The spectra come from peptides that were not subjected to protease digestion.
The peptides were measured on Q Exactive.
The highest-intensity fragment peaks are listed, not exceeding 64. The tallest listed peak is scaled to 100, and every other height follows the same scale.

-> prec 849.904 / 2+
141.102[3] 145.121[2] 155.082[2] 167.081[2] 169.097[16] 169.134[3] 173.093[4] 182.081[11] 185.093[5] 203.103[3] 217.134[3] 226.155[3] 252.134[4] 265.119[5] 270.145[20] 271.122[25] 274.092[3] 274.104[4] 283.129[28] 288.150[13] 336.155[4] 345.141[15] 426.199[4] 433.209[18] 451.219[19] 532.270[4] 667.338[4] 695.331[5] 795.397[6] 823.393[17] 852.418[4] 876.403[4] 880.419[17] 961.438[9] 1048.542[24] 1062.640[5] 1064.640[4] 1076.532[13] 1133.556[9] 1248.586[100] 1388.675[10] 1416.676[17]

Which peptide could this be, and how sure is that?
MRPFYQGPVGDPATY - 0.99

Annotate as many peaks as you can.
182.081 y1, 283.129 y2, 451.219 y4, 876.403 y9, 288.150 b2, 532.270 b4, 695.331 b5, 823.393 b6, 880.419 b7, 1076.532 b9, 1133.556 b10, 1248.586 b11, 1416.676 b13, 265.119 y2-H2O, 336.155 y3-H2O, 433.209 y4-H2O, 271.122 b2-NH3, 667.338 a5, 795.397 a6, 852.418 a7, 1048.542 a9, 1388.675 a13, 141.102 int PA-CO, 155.082 int GP, 169.097 int PA, 173.093 int AT, 252.134 int PAT-H2O, 270.145 int PAT

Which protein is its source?
Matrix metalloproteinase-25 (Mmp25, Q3U435, Mus musculus), residues 305 to 319.

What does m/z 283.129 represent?
m/z 283.129 = y2; the last 2 residues (TY), charge 1+.

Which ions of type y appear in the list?
y1, y2, y4 and y9.

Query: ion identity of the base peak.
The identity of the m/z 1248.586 peak is b11: the first 11 residues (MRPFYQGPVGD), charge 1+.